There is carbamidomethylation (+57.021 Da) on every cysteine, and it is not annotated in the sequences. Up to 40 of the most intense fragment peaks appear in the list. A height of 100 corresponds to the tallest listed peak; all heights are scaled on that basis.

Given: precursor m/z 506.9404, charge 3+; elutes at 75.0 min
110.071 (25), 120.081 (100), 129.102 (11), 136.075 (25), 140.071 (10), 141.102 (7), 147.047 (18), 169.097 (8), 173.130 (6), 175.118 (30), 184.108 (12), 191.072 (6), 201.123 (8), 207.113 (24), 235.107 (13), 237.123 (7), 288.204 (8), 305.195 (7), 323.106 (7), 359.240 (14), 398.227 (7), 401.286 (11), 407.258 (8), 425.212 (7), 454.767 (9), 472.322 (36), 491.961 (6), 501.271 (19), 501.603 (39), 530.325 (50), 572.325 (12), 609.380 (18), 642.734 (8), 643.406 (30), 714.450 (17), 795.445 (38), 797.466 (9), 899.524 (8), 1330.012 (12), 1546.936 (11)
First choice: QTFSFLGEHIALR (confidence 0.99)
Monoisotopic mass: 1517.7991 Da
Error: +0.2 ppm
Share of listed intensity explained: 47%
Bond coverage: 7 of 12
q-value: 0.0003
From protein: Male fertility factor kl5 (kl-5, Q5LJN5)
Peak identities:
ion	m/z
y1	175.118
y2	288.204
y3	359.240
y4	472.322
y5	609.380
y5++	305.195
y7	795.445
y7++	398.227
y8++	454.767
int(FS-CO)	207.113
int(FS)	235.107
Imm-H	110.071
Imm-F	120.081

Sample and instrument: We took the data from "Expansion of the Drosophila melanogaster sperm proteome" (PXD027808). The sample derives from Drosophila melanogaster. Sample conditions: strain: w1118; material: sperm from seminal vesicles; time: 7 days old; medium: cornmeal medium. Enzymatic digestion was performed using trypsin. The data come from Q Exactive.